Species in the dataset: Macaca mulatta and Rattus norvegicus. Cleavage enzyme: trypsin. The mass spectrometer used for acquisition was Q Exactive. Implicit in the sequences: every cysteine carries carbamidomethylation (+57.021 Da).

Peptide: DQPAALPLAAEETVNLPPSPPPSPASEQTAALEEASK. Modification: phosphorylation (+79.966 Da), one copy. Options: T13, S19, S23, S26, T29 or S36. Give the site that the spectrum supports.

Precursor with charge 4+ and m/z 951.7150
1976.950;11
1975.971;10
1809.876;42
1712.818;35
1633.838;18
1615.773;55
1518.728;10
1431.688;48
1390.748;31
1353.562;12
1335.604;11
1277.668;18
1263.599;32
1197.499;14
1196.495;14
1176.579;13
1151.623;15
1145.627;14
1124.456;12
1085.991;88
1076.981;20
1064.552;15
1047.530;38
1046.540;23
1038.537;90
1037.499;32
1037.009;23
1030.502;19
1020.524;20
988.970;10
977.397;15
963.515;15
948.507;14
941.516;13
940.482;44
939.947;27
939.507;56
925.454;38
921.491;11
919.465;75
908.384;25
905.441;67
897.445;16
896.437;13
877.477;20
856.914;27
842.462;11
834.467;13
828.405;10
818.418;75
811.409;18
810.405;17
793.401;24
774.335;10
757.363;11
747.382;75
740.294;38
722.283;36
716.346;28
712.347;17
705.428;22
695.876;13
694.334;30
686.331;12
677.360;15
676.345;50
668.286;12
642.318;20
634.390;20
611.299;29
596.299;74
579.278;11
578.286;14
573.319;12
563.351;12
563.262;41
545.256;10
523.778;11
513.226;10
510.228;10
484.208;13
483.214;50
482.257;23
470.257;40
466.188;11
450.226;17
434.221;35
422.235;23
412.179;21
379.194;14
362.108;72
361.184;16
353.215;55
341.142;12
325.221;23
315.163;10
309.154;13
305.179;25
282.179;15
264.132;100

Fits S19, not S23: y18 2+ at 905.441, y16 at 1615.773 and y18 at 1809.876. ion(s): y21 2+ at 1085.991 and b16 at 1633.838 | fits: S19 | does not fit: T13. S19 fits y18 2+ at 905.441, y14 at 1431.688 and y16 at 1615.773; the alternative, S26, fails to. Result: site S19, DQPAALPLAAEETVNLPPS[Phospho]PPPSPASEQTAALEEASK.

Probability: 99%
Fragment matches: internal ALP = 282.179, y3 = 305.179, internal TVN = 315.163, b3 = 341.142, internal PAAL = 353.215, internal PPS[Phospho] = 362.108, internal PPPS = 379.194, b4 = 412.179, internal NLPP = 422.235, y4 = 434.221, b5-NH3 = 466.188, internal PLAAE = 482.257, b5 = 483.214, internal PASEQ = 513.226, y5-H2O = 545.256, y5 = 563.262, internal PAALPL = 563.351, b6-H2O = 578.286, b6-NH3 = 579.278, b6 = 596.299, internal PLAAEE = 611.299, y6 = 676.345, y14 2+ = 716.346, y7 = 747.382, y8 = 818.418, y17 2+ = 856.914, b9 = 877.477, y18-H2O 2+ = 896.437, y18 2+ = 905.441, y9 = 919.465, y19-H3PO4 2+ = 939.947, b10 = 948.507, y10-NH3 = 1030.502, y21-H3PO4 2+ = 1037.009, y10 = 1047.530, y21-H2O 2+ = 1076.981, y21 2+ = 1085.991, y12 = 1263.599, y14 = 1431.688, y15 = 1518.728, y16 = 1615.773, b16 = 1633.838, y17 = 1712.818, y18 = 1809.876